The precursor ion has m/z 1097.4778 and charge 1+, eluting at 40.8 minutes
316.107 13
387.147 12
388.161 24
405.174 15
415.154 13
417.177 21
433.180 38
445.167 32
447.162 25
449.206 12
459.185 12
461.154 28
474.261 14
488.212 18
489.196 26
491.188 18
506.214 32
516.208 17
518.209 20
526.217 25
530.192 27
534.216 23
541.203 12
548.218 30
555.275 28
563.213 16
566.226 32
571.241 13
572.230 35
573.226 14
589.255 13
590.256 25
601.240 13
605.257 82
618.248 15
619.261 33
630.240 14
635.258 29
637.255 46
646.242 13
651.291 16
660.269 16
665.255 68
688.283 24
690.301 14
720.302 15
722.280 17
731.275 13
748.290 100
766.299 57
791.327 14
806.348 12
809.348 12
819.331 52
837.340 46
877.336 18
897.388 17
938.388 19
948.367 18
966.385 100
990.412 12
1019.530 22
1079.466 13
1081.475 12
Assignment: AEEGFMTAEL (99%)
Mods: none; Formula: C47H72N10O18S; Calculated mass: 1096.4747 Da; Backbone bonds with an ion: 7 of 9; Source protein: Guanine nucleotide-binding protein G(i) subunit alpha-1 (GNAI1, P63096); Position in protein: 114-123
What each peak is:
| m/z | ion |
|---|---|
| 897.388 | y8+ |
| 387.147 | b4+ |
| 534.216 | b5+ +F |
| 665.255 | b6+ +M |
| 766.299 | b7+ +T |
| 837.340 | b8+ +A |
| 966.385 | b9+ +E |
| 516.208 | b5-H2O+ |
| 748.290 | b7-H2O+ |
| 819.331 | b8-H2O+ |
| 948.367 | b9-H2O+ |
| 506.214 | a5+ |
| 637.255 | a6+ |
| 809.348 | a8+ |
| 938.388 | a9+ |
| 1079.466 | precursor-H2O+ |
| 316.107 | internal-EEG |

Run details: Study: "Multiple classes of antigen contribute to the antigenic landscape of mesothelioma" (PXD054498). Taxon: Homo sapiens. Measurement was carried out with no protease digestion. Which instrument? Bruker Daltonics timsTOF series.